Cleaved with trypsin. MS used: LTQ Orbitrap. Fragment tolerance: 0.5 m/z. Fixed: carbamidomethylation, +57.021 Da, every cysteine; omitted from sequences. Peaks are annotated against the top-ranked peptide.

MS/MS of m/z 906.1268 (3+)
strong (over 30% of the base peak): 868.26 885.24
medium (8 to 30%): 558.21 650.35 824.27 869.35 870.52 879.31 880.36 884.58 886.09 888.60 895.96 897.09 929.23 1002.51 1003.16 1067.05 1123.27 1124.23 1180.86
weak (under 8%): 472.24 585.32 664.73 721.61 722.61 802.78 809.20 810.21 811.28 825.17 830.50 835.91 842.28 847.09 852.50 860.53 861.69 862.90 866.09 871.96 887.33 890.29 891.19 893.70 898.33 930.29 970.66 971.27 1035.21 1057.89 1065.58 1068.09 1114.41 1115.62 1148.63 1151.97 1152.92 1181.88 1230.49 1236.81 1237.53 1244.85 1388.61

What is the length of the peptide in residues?
The peptide has 23 residues.

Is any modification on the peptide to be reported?
Yes, this peptide carries oxidation on M15.

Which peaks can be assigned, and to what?
650.35	y5
721.61	y6 +A
558.21	y9++ +M[Oxidation]VF
929.23	y16++
1002.51	y17++ +F
1123.27	y19++ +LK
1180.86	y20++ +D
1244.85	y21++ +Q
472.24	b4
585.32	b5 +L
860.53	b7 +KF
1388.61	b12
868.26	y7 or y22+++
861.69	b7 M+1

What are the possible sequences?
1. DIQDLKFGVEQDVDM[Oxidation]VFASFIRK (confidence 0.99)

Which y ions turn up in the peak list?
y5, y6, y9, y16, y17, y19, y20 and y21.